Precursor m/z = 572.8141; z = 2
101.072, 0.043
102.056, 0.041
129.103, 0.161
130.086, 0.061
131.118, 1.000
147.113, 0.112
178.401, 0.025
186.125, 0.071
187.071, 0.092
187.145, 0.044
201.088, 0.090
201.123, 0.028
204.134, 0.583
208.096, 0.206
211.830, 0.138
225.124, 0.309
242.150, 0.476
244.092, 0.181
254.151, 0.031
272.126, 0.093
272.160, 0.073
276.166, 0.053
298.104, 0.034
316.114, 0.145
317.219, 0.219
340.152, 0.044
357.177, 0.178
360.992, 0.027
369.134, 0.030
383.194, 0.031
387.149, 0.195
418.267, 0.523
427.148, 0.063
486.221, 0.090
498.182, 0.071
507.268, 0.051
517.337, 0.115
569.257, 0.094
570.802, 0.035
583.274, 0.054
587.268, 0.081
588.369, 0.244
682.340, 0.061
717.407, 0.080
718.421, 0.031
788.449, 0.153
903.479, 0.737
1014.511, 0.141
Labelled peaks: 101.072 -> immonium Q | 102.056 -> immonium E | 129.103 -> y1-H2O | 130.086 -> y1-NH3 | 147.113 -> y1 | 186.125 -> y2-H2O | 187.071 -> int(DA) | 201.088 -> int(AE) | 201.123 -> int(VT) | 204.134 -> y2 | 225.124 -> b2-NH3 | 242.150 -> b2 | 244.092 -> int(QD) | 254.151 -> int(AVT-H2O) | 272.126 -> int(AEA) | 272.160 -> int(AVT) | 298.104 -> int(DAE-H2O) | 316.114 -> int(DAE) | 317.219 -> y3 | 340.152 -> b3-NH3 | 357.177 -> b3 | 387.149 -> int(DAEA) | 418.267 -> y4 | 507.268 -> y10-H2O++ | 517.337 -> y5 | 588.369 -> y6 | 788.449 -> y8 | 903.479 -> y9 | 1014.511 -> y10-NH3
Ranking: {"LQDAEAVTIGK": "high"}
Chemical formula: C49H85N13O18 | Precursor error: +0.1 ppm | Cleavages seen: 8 of 10 | Organism: Bacillus subtilis | Precursor neutral mass: 1143.614 Da | Order not shown by the fragments: L1-Q2, A4-E5

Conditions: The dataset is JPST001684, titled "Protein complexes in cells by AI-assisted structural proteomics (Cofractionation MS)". Sample origin: Bacillus subtilis subsp. subtilis str. 168. Recorded for this sample: strain: 168. The peptides come from proteins digested with trypsin. Instrument of acquisition: Q Exactive.